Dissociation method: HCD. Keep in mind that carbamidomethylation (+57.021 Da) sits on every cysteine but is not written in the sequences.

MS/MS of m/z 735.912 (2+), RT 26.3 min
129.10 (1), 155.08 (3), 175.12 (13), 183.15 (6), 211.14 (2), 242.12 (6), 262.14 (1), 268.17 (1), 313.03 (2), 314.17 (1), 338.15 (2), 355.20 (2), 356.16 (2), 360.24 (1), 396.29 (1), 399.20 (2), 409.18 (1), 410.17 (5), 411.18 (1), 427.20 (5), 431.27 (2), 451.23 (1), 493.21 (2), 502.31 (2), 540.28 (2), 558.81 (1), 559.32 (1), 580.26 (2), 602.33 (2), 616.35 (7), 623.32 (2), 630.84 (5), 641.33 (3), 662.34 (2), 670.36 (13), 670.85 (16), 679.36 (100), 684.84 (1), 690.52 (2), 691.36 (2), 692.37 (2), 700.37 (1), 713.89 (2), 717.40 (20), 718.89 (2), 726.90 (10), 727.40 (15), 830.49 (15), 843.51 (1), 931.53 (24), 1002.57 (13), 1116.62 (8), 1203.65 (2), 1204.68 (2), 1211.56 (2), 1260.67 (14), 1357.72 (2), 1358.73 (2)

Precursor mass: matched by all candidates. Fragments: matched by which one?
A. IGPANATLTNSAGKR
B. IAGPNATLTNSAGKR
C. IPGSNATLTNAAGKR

Answer: C (IPGSNATLTNAAGKR).

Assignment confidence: strong
Explained peaks: {"155.08": "internal-PG", "175.12": "y1", "183.15": "a2", "211.14": "b2", "242.12": "internal-PGS", "268.17": "b3", "355.20": "b4", "356.16": "internal-PGSN", "360.24": "y3", "427.20": "internal-PGSNA", "431.27": "y4", "451.23": "b5-18", "502.31": "y5", "540.28": "b6", "558.81": "y11(2+)", "602.33": "y12(2+)", "616.35": "y6", "623.32": "b7-18", "630.84": "y13(2+)", "641.33": "b7", "670.36": "y14-18(2+)", "670.85": "y14-17(2+)", "679.36": "y14(2+)", "700.37": "y7-17", "717.40": "y7", "726.90": "precursor-18(2+)", "727.40": "precursor-17(2+)", "830.49": "y8", "931.53": "y9", "1002.57": "y10", "1116.62": "y11", "1203.65": "y12", "1260.67": "y13", "1357.72": "y14", "1358.73": "y14 iso1"}